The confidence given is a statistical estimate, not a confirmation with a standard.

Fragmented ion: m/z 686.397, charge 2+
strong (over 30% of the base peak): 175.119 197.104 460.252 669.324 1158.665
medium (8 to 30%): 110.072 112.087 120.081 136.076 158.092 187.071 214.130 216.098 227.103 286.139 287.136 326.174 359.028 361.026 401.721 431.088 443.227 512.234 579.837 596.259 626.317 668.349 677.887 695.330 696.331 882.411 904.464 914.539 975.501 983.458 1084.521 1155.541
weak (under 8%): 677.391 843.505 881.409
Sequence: GRPFAGNALSLLR
ID confidence: 0.90
Modified residues: none
Chemical formula: C61H102N20O16
Matched intensity: 40%
Cleavages seen: 4 of 12
Source protein: Nicotinate-nucleotide--dimethylbenzimidazole phosphoribosyltransferase (cobT, Q0RFG3)
Location: 235-247
Neutral mass: 1370.779 Da
Fragment assignments:
* 175.119 = y1
* 843.505 = y8
* 914.539 = y9
* 1158.665 = y11
* 579.837 = y11^2+
* 214.130 = b2
* 158.092 = y1-17
* 197.104 = b2-17
* 677.391 = parent-18^2+
* 677.887 = parent-17^2+
* 112.087 = R-17 immonium
* 120.081 = F immonium
Looks chimeric with: TNATTWVNC[Carbamidomethyl]FR (2+, m/z 685.32): b2 216.098, b3 287.136, y4 596.259, y5 695.330, y6 881.409

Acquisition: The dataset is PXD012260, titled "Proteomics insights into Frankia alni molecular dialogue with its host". The sample is from Frankia alni ACN14a. Sample details: strain: ACN14a. Peptides were produced with trypsin as the protease. Which instrument? Q Exactive.